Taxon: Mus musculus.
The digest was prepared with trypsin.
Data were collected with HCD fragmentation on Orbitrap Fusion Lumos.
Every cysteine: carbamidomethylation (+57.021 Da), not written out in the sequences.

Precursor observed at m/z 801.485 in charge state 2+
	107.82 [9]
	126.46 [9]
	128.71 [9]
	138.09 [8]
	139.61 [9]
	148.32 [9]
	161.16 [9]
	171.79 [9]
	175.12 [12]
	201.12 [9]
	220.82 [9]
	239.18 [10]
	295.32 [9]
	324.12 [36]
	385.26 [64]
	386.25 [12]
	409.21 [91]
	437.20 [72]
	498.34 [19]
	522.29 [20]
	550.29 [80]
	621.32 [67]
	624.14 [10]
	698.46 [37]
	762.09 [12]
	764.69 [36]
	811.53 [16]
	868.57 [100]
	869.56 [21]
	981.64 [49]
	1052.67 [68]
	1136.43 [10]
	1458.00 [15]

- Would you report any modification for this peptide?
  Yes, it bears cyclisation to pyroglutamate on the N-terminus.

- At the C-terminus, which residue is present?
  Arginine, written R.

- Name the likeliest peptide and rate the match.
  [Gln->pyro-Glu]-QPDLLAIGLSIIPIR
Match probability: 99%

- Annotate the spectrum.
  y8 868.57 | a4 409.21 | b5 550.29 | b4 437.20 | y10 1052.67 | b6 621.32 | y3 385.26 | y9 981.64 | y6 698.46 | b3 324.12 | a5 522.29 | y4 498.34 | y7 811.53 | y1 175.12 | LS internal 201.12

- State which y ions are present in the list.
  y1, y3, y4, y6, y7, y8, y9 and y10.

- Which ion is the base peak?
  m/z 868.57 is identified as y8, representing the last 8 residues (GLSIIPIR), charge 1+.